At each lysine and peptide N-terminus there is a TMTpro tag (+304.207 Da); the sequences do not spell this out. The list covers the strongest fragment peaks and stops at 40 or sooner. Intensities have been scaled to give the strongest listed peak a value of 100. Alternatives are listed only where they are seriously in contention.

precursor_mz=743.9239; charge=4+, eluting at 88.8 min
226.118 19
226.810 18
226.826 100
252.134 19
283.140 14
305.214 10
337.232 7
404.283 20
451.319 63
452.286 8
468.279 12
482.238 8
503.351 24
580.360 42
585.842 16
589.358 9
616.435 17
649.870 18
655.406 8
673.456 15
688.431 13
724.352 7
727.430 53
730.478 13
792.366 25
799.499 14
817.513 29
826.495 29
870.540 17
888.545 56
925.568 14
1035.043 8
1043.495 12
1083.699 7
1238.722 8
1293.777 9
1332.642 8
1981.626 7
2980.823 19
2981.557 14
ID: VVLGGSAPQGAGAFYPATVVVFEK [99%]
PTMs: only the fixed ones
Elemental formula: C127[13C]14H220N28[15N]4O37
Mass error: -0.1 ppm
Intensity explained: 59%
Bond coverage: 13 of 23
Protein: Succinate-semialdehyde dehydrogenase (NADP+) (gabD, Q6MLS9)
Protein's organism: Bdellovibrio bacteriovorus
Observed mass: 2971.666 Da
Annotation:
226.118	int. PQ
283.140	int. PQG
305.214	tag ion
404.283	b1
451.319	y1
468.279	int. PATVV
482.238	int. PQGAGA
503.351	b2
580.360	y2
616.435	b3
673.456	b4
727.430	y3
730.478	b5
799.499	b6-H2O
817.513	b6
826.495	y4
870.540	b7-H2O
888.545	b7
925.568	y5
1293.777	y9

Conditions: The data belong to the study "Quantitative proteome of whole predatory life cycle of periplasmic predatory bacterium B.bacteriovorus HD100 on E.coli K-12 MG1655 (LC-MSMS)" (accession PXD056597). Sample species: Bdellovibrio bacteriovorus HD100. Sample conditions: strain: HD100 and K-12 MG1655; material: cell pellet; genotype: wild type; medium: Ca/HEPES buffer. The digestion used trypsin. The instrument in this experiment was Orbitrap Fusion Lumos.